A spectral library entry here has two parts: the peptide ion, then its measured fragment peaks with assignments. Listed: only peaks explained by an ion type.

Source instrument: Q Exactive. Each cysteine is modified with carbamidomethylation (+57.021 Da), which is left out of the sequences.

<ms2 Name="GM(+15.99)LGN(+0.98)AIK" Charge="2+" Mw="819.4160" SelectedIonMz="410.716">
<mz>84.082 86.097 129.103 130.087 141.066 147.113 205.065 244.094 260.198 286.142 331.236 357.177 378.716 446.262 497.237 503.284 610.324 616.368</mz>
<intensity>54 100 50 45 26 67 53 18 22 7 23 26 22 13 15 38 7 34</intensity>
<assignment>"K-NH3 immonium" "L/I immonium" "y1-H2O+" "y1-NH3+" "b2-CH4SO+" "y1+" "b2+" "internal GN(+0.98)A" "y2+" "internal LGN(+0.98)" "y3+" "internal LGN(+0.98)A" "prec-CH4SO++" "y4+" "b6-CH4SO+" "y5+" "b7-CH4SO+" "y6+"</assignment>
</ms2>
Conf.: almost certain, 99%

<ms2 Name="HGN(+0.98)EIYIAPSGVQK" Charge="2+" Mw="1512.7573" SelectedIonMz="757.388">
<mz>110.072 129.103 130.088 136.077 147.114 167.094 195.089 257.163 258.145 275.173 292.106 310.116 341.184 439.160 469.245 552.249 615.349 686.381 715.310 799.475 828.400 899.429 962.526</mz>
<intensity>100 20 12 13 16 9 37 20 20 11 8 19 9 12 10 11 40 27 17 8 15 28 10</intensity>
<assignment>"H immonium" "y1-H2O+" "y1-NH3+" "Y immonium" "y1+" "a2+" "b2+" "y2-H2O+" "y2-NH3+" "y2+" "b3-H2O+" "b3+" "internal PSGV" "b4+" "internal PSGVQ" "b5+" "y6+" "y7+" "b6+" "y8+" "b7+" "b8+" "y9+"</assignment>
</ms2>
Conf.: almost certain, 99%

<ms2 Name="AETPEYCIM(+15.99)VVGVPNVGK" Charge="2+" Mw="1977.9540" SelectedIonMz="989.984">
<mz>136.076 173.092 186.124 199.108 201.087 204.135 212.103 227.103 302.135 303.203 311.172 328.150 368.195 390.167 417.247 421.158 497.277 514.299 520.228 550.198 613.371 663.285 670.390 769.462 810.317 868.526 951.572 1128.635 1129.623</mz>
<intensity>5 6 4 9 13 13 15 18 4 12 14 3 4 10 5 3 8 100 4 9 5 5 23 13 6 6 7 4 4</intensity>
<assignment>"Y immonium" "a2+" "y2-H2O+" "internal TP" "b2+" "y2+" "internal PN" "internal PE" "b3+" "y3+" "internal VPN" "internal ETP" "internal GVPN" "internal PEY" "y4+" "internal CIM(+15.99)" "y5-NH3+" "y5+" "internal CIM(+15.99)V" "internal PEYC" "y6+" "internal PEYCI" "y7+" "y8+" "internal PEYCIM(+15.99)" "y9+" "y10-CH4SO+" "y11+" "y11+ iso1"</assignment>
</ms2>
Conf.: almost certain, 99%